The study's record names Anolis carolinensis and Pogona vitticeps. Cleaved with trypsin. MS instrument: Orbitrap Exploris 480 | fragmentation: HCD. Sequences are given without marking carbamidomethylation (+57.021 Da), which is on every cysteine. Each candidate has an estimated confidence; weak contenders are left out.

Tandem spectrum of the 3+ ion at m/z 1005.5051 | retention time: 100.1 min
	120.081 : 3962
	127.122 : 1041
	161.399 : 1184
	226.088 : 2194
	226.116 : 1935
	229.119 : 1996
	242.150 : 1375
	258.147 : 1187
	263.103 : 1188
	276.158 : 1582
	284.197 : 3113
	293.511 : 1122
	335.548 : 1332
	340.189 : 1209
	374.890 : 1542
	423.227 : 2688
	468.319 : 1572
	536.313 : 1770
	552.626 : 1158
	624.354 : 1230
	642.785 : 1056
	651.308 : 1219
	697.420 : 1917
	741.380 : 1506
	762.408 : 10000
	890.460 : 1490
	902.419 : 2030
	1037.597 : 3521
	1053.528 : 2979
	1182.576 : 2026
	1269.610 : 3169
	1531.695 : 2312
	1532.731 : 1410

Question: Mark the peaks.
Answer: 276.158 y2+ +EK, 423.227 y3+ +F, 536.313 y4+ +L, 762.408 y6+ +PE, 890.460 y7+ +Q, 1053.528 y8+ +Y, 1182.576 y9+ +E, 1269.610 y10+ +S, 1531.695 y12+ +DF, 284.197 b3+ +VAL, 468.319 b5+ +LA, 697.420 b7+ +QT, 1037.597 b11+, 258.147 y2-H2O+, 229.119 int(VE), 263.103 int(FD), 340.189 int(PEL), 120.081 immonium F

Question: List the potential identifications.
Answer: VALLAQTPSGVVEAFDFSEYQPELFEK, very strong

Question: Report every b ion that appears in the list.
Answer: b3, b5, b7 and b11.

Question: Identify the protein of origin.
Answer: Collagen alpha-3(VI) chain (COL6A3, A0A803TB65, Anolis carolinensis), residues 1883 to 1909; it is shared, with other genes numbering 1.